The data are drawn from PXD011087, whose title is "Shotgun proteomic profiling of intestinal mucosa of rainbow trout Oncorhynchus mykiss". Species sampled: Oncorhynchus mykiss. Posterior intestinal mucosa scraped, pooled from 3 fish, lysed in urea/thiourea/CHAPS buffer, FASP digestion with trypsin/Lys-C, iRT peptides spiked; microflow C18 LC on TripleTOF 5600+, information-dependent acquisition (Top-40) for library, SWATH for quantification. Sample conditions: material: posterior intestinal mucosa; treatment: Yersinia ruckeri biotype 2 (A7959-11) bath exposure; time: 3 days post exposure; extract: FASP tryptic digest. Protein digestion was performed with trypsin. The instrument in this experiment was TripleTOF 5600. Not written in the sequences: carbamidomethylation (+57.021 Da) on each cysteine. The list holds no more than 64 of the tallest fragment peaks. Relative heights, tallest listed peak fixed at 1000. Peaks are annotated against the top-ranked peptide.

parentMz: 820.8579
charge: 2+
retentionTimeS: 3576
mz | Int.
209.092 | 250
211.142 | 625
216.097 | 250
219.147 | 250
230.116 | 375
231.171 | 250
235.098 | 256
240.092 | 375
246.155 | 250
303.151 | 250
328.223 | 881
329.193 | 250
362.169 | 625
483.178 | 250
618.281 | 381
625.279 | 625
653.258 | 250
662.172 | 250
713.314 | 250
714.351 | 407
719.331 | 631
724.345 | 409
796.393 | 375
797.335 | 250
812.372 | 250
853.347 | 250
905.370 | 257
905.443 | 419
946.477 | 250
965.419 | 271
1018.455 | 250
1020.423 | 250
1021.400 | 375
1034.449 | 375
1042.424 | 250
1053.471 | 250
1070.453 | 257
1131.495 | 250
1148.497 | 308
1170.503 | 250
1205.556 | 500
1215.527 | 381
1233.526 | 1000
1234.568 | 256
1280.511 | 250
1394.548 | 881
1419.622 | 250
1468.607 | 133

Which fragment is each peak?
246.155 = y2 +AR, 618.281 = y5 +QED, 719.331 = y6 +T, 1020.423 = y8 +DW, 1148.497 = y9 +Q, 1394.548 = y11 +DM, 362.169 = b3 +VFD, 1280.511 = b10, 219.147 = a2

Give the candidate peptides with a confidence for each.
VFDMQDWTQEDAR (99%)

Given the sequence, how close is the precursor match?
The calculated m/z equals 820.8541; accordingly, the error equals +4.6 ppm.

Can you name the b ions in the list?
b3 and b10.

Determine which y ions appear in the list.
y2, y5, y6, y8, y9 and y11.